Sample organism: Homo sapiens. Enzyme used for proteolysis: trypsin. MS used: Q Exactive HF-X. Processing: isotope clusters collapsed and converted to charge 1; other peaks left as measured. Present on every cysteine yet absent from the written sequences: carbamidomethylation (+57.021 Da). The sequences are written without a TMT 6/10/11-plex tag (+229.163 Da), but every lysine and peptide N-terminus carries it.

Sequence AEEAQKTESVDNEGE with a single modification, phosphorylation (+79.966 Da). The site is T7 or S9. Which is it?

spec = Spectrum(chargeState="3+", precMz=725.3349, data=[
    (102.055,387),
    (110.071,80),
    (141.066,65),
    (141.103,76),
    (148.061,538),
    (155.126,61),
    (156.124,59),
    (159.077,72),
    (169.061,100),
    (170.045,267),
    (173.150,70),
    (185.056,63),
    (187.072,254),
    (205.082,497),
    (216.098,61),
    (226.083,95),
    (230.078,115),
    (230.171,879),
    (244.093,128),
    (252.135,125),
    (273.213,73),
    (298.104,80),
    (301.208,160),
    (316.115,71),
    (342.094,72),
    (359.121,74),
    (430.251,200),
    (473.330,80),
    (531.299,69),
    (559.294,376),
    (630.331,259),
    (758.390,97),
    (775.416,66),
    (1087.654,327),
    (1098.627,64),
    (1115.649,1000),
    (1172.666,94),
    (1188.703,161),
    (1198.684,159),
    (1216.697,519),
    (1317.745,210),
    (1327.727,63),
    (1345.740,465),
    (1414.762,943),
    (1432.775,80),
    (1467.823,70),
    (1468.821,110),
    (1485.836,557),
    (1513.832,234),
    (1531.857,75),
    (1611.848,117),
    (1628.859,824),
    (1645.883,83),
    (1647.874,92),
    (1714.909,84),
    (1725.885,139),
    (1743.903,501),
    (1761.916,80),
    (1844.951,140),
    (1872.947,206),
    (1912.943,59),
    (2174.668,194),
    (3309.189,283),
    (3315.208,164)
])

Looking at b_7 at 1216.697 and b_8 at 1345.740, the match is with S9, not with T7. The site is S9: AEEAQKTES(ph)VDNEGE.

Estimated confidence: high, 98%
Fragment assignments:
* 102.055 = imm. E
* 148.061 = y_1
* 187.072 = y_2-H2O
* 205.082 = y_2
* 216.098 = int NE-CO
* 226.083 = int NE-H2O
* 230.078 = int DN
* 230.171 = tag ion
* 244.093 = int NE
* 273.213 = a_1
* 301.208 = b_1
* 316.115 = y_3-H2O
* 359.121 = int DNE
* 430.251 = b_2
* 531.299 = a_3
* 559.294 = b_3
* 630.331 = b_4
* 758.390 = b_5
* 1087.654 = a_6
* 1098.627 = b_6-NH3
* 1115.649 = b_6
* 1188.703 = a_7
* 1198.684 = b_7-H2O
* 1216.697 = b_7
* 1317.745 = a_8
* 1327.727 = b_8-H2O
* 1345.740 = b_8
* 1414.762 = b_9-H3PO4
* 1513.832 = b_10-H3PO4
* 1628.859 = b_11-H3PO4